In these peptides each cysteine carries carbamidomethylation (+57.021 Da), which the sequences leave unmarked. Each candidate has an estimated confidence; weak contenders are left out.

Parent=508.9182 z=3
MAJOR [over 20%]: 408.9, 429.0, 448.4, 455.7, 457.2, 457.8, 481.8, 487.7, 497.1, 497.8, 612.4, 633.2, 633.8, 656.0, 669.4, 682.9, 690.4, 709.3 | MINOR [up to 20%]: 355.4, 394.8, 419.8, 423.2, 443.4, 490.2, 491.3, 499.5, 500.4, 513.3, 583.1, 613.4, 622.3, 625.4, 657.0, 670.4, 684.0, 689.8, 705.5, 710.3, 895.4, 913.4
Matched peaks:
ion	m/z
y6	622.3
y7 +S	709.3
y7^2+	355.4
y8^2+ +M[Oxidation]	429.0
y9 +G	913.4
y9^2+	457.2
b5	513.3
b6 +V	612.4
b7 +G	669.4
b8^2+ +M[Oxidation]	408.9
y5-NH3	490.2
y8-H2O^2+	419.8
y9-H2O	895.4
b9-H2O^2+	443.4
b14^2+ or y14-H2O^2+	689.8
b6 isotope	613.4
y7 isotope	710.3
First choice: KGVDIVGM[Oxidation]SDM[Oxidation]GGVK (confidence 0.99)
Molecular formula: C62H109N17O23S2 | Explained intensity: 36% | Cleavages seen: 5 of 14 | From protein: Uncharacterized protein (CHLRE_05g233050v5, A8JG73) | Observed mass: 1523.733 Da | Residues whose order the peaks leave open: K1-I5, D10-K15

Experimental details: Species sampled: Chlamydomonas reinhardtii. Conditions of this sample: run type: fraction series; material: whole cells; fraction: 50. The digesting enzyme was trypsin. Which fragmentation method? CID. Fragments were measured at unit resolution, so match them within 0.5 m/z.